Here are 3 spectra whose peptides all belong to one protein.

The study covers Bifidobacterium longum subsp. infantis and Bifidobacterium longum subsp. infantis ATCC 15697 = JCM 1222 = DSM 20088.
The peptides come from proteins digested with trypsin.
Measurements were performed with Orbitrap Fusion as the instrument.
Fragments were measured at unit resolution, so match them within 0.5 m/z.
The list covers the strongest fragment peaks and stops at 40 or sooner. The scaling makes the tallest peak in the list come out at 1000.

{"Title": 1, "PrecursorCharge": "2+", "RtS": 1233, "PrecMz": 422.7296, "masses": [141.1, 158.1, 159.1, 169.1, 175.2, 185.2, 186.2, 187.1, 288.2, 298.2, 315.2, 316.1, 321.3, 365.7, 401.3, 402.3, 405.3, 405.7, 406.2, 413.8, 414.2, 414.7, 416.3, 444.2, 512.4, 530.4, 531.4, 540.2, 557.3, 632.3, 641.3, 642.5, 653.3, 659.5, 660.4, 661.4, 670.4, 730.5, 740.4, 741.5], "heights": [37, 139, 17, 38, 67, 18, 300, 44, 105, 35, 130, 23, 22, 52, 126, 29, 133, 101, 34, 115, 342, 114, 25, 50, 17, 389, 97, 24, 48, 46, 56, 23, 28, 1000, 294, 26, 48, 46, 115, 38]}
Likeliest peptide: NAEELLR
Match confidence: very strong, 99%
Matched peaks: [(158.1, "a2 or y1-NH3"), (169.1, "b2-NH3"), (175.2, "y1"), (186.2, "b2"), (288.2, "y2"), (298.2, "b3-NH3"), (315.2, "b3"), (365.7, "y6^2"), (401.3, "y3"), (402.3, "y3 13C"), (413.8, "prec-H2O^2"), (416.3, "a4"), (444.2, "b4"), (512.4, "y4-H2O"), (530.4, "y4"), (531.4, "y4 13C"), (540.2, "b5-NH3"), (557.3, "b5"), (641.3, "y5-H2O"), (653.3, "b6-NH3"), (659.5, "y5"), (660.4, "y5 13C"), (670.4, "b6"), (730.5, "y6")]

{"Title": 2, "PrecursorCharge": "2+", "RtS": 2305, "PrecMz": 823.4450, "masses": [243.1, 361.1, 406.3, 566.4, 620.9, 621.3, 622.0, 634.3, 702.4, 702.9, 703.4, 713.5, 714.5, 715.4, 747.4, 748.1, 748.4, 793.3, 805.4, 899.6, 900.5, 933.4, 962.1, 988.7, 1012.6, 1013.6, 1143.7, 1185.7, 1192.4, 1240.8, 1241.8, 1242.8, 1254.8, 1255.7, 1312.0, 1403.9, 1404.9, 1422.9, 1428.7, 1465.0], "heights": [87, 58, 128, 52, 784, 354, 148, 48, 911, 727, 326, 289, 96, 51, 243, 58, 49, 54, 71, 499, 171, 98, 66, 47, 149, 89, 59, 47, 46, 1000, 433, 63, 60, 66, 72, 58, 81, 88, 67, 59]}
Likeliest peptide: IEYPMLADPTALLAK
Match confidence: very strong, 99%
Matched peaks: [(243.1, "b2"), (406.3, "b3"), (620.9, "y12^2"), (634.3, "b5"), (702.4, "y13^2"), (713.5, "y7"), (714.5, "y7 13C"), (747.4, "b6"), (899.6, "y9"), (900.5, "y9 13C"), (933.4, "b8"), (1012.6, "y10"), (1013.6, "y10 13C"), (1143.7, "y11"), (1185.7, "b11-NH3"), (1240.8, "y12"), (1241.8, "y12 13C"), (1403.9, "y13"), (1428.7, "b13")]

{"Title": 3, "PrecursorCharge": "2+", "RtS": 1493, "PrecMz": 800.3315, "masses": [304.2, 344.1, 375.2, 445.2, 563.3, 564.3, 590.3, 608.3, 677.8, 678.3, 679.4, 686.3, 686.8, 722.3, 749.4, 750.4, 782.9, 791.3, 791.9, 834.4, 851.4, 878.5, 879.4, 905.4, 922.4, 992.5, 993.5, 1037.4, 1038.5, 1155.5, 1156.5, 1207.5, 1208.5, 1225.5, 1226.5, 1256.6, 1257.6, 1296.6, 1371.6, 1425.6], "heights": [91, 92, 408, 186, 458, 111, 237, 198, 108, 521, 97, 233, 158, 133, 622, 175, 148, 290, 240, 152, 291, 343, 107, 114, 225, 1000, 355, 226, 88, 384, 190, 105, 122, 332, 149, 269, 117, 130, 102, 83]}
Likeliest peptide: DLDTYNEADGMAER
Match confidence: very strong, 99%
Matched peaks: [(304.2, "y2"), (344.1, "b3"), (375.2, "y3"), (445.2, "b4"), (563.3, "y5"), (564.3, "y5 13C"), (590.3, "b5-H2O"), (608.3, "b5"), (678.3, "y6"), (679.4, "y6 13C"), (686.3, "y12^2"), (722.3, "b6"), (749.4, "y7"), (750.4, "y7 13C"), (791.3, "prec-H2O^2"), (834.4, "b7-NH3"), (851.4, "b7"), (878.5, "y8"), (879.4, "y8 13C"), (905.4, "b8-NH3"), (922.4, "b8"), (992.5, "y9"), (993.5, "y9 13C"), (1037.4, "b9"), (1038.5, "b9 13C"), (1155.5, "y10"), (1156.5, "y10 13C"), (1207.5, "b11-H2O"), (1208.5, "b11-NH3"), (1225.5, "b11"), (1226.5, "b11 13C"), (1256.6, "y11"), (1257.6, "y11 13C"), (1296.6, "b12"), (1371.6, "y12"), (1425.6, "b13")]

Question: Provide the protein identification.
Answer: Alkyl hydroperoxide reductase C (Blon_0035, B7GSI9, Bifidobacterium longum).

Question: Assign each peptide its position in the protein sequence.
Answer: IEYPMLADPTALLAK (92-106), DLDTYNEADGMAER (107-120), NAEELLR (144-150).

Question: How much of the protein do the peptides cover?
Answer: 36 of its 187 residues (19%).